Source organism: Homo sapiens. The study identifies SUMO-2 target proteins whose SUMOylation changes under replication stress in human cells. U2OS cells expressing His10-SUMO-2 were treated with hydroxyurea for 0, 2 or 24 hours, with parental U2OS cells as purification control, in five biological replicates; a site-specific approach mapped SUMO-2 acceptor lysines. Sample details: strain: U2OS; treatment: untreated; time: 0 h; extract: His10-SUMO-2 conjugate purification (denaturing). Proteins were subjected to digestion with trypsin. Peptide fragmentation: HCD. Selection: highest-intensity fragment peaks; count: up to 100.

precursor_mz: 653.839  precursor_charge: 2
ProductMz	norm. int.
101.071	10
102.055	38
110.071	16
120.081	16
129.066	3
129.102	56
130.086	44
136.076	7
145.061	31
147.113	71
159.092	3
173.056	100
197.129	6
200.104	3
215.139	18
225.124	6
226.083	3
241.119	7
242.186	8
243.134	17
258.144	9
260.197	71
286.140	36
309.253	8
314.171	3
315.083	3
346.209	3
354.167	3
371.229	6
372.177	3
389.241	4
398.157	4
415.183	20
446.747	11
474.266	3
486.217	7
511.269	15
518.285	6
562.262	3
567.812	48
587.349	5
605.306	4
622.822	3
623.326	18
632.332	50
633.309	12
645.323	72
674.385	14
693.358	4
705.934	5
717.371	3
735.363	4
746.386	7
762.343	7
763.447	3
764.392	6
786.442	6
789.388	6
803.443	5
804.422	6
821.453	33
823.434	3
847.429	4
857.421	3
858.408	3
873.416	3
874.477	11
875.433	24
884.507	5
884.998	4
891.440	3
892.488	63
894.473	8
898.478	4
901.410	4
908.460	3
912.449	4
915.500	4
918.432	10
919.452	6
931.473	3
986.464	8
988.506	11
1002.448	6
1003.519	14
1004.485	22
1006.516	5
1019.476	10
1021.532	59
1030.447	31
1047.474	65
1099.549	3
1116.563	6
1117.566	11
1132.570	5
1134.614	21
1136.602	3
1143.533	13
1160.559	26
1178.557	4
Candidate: (+43.01)-ELEAFREELK
Probability correct: 99%
PTMs: carbamylation on the N-terminus; Chemical formula: C57H91N15O20; Calculated monoisotopic mass: 1305.6565 Da; Protein: Alpha-2-macroglobulin receptor-associated protein (LRPAP1, P30533); Location: 273-282; Protein's organism: Homo sapiens; Observed mass: 1305.663 Da; Order not shown by the fragments: none
Peak labels:
- immonium E, 102.055
- immonium F, 120.081
- y1-H2O+, 129.102
- y1-NH3+, 130.086
- a1+, 145.061
- y1+, 147.113
- b1+, 173.056
- internal-LE-CO, 215.139
- internal-LE-H2O, 225.124
- y2-H2O+, 242.186
- internal-LE, 243.134
- a2+, 258.144
- y2+, 260.197
- b2+, 286.140
- internal-LEA, 314.171
- internal-EEL-H2O, 354.167
- y3-H2O+, 371.229
- internal-EEL, 372.177
- y3+, 389.241
- b3+, 415.183
- y7++, 446.747
- b4+, 486.217
- y8++, 511.269
- y4+, 518.285
- internal-FREE, 562.262
- y9++, 567.812
- precursor-NH3++, 645.323
- y5+, 674.385
- b6+, 789.388
- y6-H2O+, 803.443
- y6-NH3+, 804.422
- y6+, 821.453
- y7-H2O+, 874.477
- y7+, 892.488
- b7-NH3+, 901.410
- b7+, 918.432
- y8-H2O+, 1003.519
- a8+, 1019.476
- y8+, 1021.532
- b8-NH3+, 1030.447
- b8+, 1047.474
- a9+, 1132.570
- y9+, 1134.614
- b9-NH3+, 1143.533
- b9+, 1160.559